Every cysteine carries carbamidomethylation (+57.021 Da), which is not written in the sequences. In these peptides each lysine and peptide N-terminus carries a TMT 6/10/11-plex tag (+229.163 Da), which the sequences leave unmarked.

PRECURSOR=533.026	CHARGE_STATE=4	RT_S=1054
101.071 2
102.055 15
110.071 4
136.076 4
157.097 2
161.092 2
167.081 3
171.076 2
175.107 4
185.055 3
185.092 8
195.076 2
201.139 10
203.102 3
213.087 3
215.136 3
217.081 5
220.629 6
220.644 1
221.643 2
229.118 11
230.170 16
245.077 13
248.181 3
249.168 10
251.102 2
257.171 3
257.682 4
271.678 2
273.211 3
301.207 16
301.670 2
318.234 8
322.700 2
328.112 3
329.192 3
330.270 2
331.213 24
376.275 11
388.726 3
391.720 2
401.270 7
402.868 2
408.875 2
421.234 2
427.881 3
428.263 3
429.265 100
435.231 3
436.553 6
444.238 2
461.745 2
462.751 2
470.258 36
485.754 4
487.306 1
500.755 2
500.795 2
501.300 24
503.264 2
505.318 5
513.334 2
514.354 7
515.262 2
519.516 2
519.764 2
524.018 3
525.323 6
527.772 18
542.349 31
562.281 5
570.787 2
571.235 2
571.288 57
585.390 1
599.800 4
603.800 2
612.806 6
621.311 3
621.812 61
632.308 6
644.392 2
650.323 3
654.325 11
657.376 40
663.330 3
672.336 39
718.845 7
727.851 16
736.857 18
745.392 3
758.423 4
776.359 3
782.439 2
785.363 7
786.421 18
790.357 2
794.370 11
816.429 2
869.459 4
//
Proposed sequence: AQIDETTSDYDREK (prob. 99%)
Chemical formula: C84[13C]8H147N21[15N]2O34
Share of listed intensity explained: 76%
Cleavages seen: 13 of 13
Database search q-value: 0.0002
Protein match: Chaperonin GroEL (groL, A0A6P1ZMB9)
Measured neutral mass: 2128.075 Da
Order not fixed by the main ion series: none
What each peak is:
376.275	y1
505.318	y2
331.213	y3²⁺
388.726	y4²⁺
470.258	y5²⁺
527.772	y6²⁺
571.288	y7²⁺
621.812	y8²⁺
672.336	y9²⁺
736.857	y10²⁺
794.370	y11²⁺
301.207	b1
429.265	b2
542.349	b3
657.376	b4
786.421	b5
487.306	y2-H2O
644.392	y3-NH3
322.700	y3-NH3²⁺
461.745	y5-NH3²⁺
562.281	y7-H2O²⁺
612.806	y8-H2O²⁺
663.330	y9-H2O²⁺
727.851	y10-H2O²⁺
785.363	y11-H2O²⁺
525.323	b3-NH3
869.459	b6-H2O
273.211	a1
401.270	a2
514.354	a3
758.423	a5
175.107	int TT-CO
185.092	int TT-H2O
203.102	int TT
217.081	int DE-CO
229.118	int ID
245.077	int DE
101.071	immonium Q
102.055	immonium E
136.076	immonium Y
230.170	cleaved tag

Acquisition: This sample is of Oceanidesulfovibrio marinus origin. Proteolysis: trypsin. Recorded with HCD fragmentation (instrument: Q Exactive Plus).